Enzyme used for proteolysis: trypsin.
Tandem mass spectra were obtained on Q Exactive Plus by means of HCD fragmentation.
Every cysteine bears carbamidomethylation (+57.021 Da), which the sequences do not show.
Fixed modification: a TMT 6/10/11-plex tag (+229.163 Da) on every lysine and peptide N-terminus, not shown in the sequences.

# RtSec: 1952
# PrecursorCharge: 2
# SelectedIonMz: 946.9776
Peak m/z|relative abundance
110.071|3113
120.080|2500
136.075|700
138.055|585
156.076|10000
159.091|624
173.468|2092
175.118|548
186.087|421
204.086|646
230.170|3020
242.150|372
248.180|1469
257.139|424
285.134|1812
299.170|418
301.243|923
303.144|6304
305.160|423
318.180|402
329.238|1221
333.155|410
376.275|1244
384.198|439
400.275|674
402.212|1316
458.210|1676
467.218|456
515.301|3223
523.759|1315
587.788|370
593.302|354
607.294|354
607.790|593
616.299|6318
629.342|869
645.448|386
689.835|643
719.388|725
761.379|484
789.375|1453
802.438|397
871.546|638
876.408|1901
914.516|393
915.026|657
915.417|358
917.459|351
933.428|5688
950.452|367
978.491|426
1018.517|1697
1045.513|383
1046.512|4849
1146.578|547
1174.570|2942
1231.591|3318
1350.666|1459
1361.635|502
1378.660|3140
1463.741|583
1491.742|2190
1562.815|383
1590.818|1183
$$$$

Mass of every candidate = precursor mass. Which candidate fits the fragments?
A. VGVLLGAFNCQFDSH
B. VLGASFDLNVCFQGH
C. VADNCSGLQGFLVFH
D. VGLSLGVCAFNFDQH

Answer: C (VADNCSGLQGFLVFH).

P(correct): 0.99
Annotation: y1 (156.076), y2 (303.144), y3 (402.212), y6 (719.388), y12^2 (689.835), b1 (329.238), b2 (400.275), b3 (515.301), b4 (629.342), b5 (789.375), b6 (876.408), b7 (933.428), b8 (1046.512), b9 (1174.570), b10 (1231.591), b11 (1378.660), b12 (1491.742), b13 (1590.818), y2-18 (285.134), b7-18 (915.417), b11-17 (1361.635), a1 (301.243), a5 (761.379), a8 (1018.517), a9 (1146.578), a11 (1350.666), a12 (1463.741), a13 (1562.815), internal QG (186.087), internal LQ (242.150), internal GLQ (299.170), internal GFL (318.180), internal QGF (333.155), Imm-H (110.071), Imm-F (120.080), tag ion (230.170)